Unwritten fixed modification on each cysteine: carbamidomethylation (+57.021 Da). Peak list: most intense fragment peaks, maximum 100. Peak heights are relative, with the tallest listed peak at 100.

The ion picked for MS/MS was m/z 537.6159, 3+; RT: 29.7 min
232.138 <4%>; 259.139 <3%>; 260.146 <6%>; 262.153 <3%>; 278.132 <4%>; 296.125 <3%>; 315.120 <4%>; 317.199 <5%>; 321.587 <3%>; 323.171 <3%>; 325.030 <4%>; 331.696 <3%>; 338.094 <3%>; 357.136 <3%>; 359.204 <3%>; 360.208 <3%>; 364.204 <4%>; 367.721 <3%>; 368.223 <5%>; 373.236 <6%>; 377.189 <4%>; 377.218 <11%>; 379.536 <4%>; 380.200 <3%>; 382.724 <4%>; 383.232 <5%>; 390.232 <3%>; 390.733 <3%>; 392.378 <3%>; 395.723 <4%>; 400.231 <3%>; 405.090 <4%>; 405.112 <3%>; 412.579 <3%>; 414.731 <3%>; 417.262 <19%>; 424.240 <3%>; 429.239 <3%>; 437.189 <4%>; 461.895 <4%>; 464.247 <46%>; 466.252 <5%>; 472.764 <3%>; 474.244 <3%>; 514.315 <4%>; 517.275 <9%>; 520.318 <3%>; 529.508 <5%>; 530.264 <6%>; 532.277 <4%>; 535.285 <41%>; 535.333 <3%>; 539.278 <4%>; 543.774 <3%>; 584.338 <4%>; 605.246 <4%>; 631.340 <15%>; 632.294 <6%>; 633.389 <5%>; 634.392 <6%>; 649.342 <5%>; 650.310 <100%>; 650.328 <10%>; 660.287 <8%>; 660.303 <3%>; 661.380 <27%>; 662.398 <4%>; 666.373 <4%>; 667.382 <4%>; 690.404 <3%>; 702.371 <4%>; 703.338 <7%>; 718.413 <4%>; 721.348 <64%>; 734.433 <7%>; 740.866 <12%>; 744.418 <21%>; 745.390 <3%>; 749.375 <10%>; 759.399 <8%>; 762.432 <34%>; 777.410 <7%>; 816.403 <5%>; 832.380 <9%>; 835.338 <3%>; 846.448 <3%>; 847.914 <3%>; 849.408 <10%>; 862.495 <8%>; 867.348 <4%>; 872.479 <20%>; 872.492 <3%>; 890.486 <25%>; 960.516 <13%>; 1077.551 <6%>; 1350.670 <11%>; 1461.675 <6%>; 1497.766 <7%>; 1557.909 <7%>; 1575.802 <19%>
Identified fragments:
m/z 377.22: y(3) +TTR
m/z 464.25: y(4) +S
m/z 535.29: y(5) +A
m/z 650.31: y(6) +D
m/z 721.35: y(7) +A
m/z 849.41: y(8) +Q
m/z 1350.67: y(12)
m/z 749.38: y(13)^2 +F
m/z 417.26: b(3) +LFR
m/z 514.32: b(4) +P
m/z 661.38: b(5) +F
m/z 762.43: b(6) +T
m/z 890.49: b(7) +Q
m/z 259.14: y(2)-17
m/z 359.20: y(3)-18
m/z 517.28: y(5)-18
m/z 632.29: y(6)-18
m/z 703.34: y(7)-18
m/z 832.38: y(8)-17
m/z 740.87: y(13)-17^2
m/z 400.23: b(3)-17
m/z 744.42: b(6)-18
m/z 872.48: b(7)-18
m/z 530.26: b(9)-17^2
m/z 633.39: a(5)
m/z 734.43: a(6)
m/z 862.50: a(7)
m/z 660.30: int. PFTQAD
Suggested sequence: LFRPFTQADASTTR
Confidence in the match: 99%
Mods: none
Molecular formula: C71H111N21O22
Calculated monoisotopic mass: 1609.8213 Da
Mass error: +2.9 ppm
Share of listed intensity explained: 61%
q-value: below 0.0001
Protein's organism: Caulobacter vibrioides
Stretches of unproven order: T12-R14

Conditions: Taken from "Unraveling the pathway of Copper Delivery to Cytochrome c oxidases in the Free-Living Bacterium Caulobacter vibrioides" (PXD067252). The analysed material came from Caulobacter vibrioides NA1000. Recorded for this sample: strain: NA1000; material: whole cells. The protease used was trypsin. Instrument: timsTOF Pro.